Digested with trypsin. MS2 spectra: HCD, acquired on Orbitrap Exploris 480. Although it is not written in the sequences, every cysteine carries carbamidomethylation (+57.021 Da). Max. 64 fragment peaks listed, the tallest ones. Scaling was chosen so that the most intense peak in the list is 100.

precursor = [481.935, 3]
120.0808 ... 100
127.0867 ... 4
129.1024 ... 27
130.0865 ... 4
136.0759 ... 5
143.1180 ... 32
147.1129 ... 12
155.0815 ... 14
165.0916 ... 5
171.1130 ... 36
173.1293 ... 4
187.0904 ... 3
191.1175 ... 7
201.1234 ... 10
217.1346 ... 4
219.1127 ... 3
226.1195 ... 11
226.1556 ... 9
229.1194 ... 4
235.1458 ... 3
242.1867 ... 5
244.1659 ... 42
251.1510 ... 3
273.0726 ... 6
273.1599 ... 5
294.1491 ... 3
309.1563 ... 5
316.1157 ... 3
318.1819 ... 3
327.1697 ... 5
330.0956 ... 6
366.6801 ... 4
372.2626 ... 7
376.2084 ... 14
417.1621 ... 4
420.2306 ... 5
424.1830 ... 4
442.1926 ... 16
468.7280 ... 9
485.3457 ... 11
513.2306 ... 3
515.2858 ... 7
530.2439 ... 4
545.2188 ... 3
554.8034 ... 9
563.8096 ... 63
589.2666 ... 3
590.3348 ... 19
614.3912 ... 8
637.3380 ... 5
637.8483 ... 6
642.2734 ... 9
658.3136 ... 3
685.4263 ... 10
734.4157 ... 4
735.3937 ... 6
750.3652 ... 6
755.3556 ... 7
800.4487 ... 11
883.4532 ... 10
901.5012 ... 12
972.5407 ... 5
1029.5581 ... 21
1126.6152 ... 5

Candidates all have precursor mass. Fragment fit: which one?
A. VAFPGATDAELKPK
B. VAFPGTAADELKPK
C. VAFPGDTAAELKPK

A; VAFPGATDAELKPK.

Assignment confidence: confident
Annotation: y1 = 147.1129, y2 = 244.1659, y3 = 372.2626, y4 = 485.3457, y5 = 614.3912, y6 = 685.4263, y7 = 800.4487, y8 = 901.5012, y9 = 972.5407, y10 = 1029.5581, y10++ = 515.2858, y11 = 1126.6152, y11++ = 563.8096, y11+++ = 376.2084, y12++ = 637.3380, b2 = 171.1130, b3 = 318.1819, y1-H2O = 129.1024, y1-NH3 = 130.0865, y2-H2O = 226.1556, y11-H2O++ = 554.8034, a2 = 143.1180, internal-PG-CO = 127.0867, internal-PG = 155.0815, internal-AF-CO = 191.1175, internal-AF = 219.1127, internal-PGA = 226.1195, internal-LK = 242.1867, internal-DAE = 316.1157, internal-PGAT = 327.1697, internal-TDAE = 417.1621, internal-PGATD = 442.1926, internal-PGATDA = 513.2306, Imm-F = 120.0808